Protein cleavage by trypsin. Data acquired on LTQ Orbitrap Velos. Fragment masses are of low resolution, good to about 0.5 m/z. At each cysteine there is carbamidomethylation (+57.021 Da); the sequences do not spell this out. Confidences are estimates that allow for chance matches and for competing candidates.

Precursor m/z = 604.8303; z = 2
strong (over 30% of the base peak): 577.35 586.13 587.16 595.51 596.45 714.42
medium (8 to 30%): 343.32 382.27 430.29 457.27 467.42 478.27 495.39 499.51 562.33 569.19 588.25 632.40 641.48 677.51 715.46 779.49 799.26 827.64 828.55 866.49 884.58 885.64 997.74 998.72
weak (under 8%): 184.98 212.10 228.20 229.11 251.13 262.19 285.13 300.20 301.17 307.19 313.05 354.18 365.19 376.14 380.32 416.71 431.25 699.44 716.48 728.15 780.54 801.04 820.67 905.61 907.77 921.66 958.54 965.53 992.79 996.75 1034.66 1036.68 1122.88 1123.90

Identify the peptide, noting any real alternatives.
1. PNLGIHFSPAR 99%

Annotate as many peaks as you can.
b(2) 212.10
y(2)-18 228.20
y(2)-17 229.11
b(3)-18 307.19
y(3) 343.32
a(4) 354.18
b(4)-17 365.19
b(4) 382.27
y(4) 430.29
y(4)+i 431.25
b(5)-17 478.27
b(5) 495.39
y(9)^2 499.51
y(5) 577.35
prec-18^2 595.51
b(6) 632.40
y(6) 714.42
y(6)+i 715.46
b(7) 779.49
b(7)+i 780.54
y(7) 827.64
b(8) 866.49
y(8) 884.58
y(8)+i 885.64
y(9) 997.74
b(10) 1034.66

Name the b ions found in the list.
b2, b4, b5, b6, b7, b8 and b10.

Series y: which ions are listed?
y3, y4, y5, y6, y7, y8 and y9.